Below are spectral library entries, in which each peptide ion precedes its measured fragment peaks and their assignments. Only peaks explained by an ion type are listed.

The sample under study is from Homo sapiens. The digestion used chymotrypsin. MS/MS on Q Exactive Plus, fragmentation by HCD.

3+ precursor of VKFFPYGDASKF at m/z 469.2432
120.081 100 imm. F
136.076 55 imm. Y
166.086 15 y1
216.134 21 SK internal
244.093 5 GDA internal
294.181 15 y2
331.123 6 GDAS internal
381.215 11 y3
452.249 16 y4
520.295 6 KFFP internal
522.308 11 b4
567.279 6 y5
619.362 7 b5
624.299 27 y6
787.375 8 y7
Assignment confidence: 0.98

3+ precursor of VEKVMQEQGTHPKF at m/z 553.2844
101.071 34 imm. Q
102.055 27 imm. E
104.053 22 imm. M
110.071 56 imm. H
120.081 49 imm. F
166.086 27 y1
201.123 100 a2
226.155 81 PK internal
229.118 38 b2
260.105 12 MQ internal
294.181 20 y2
296.134 15 GTH internal
357.213 26 b3
391.234 96 y3
456.281 32 b4
601.784 16 y10++
651.324 12 y11++
686.361 62 y6
706.857 12 y12-NH3++
707.357 16 y12-NH3++ M+1
771.378 19 y13-NH3++
779.888 33 y13++
797.394 27 y7-NH3
814.423 17 y7
943.464 25 y8
1202.570 15 y10
Assignment confidence: 0.99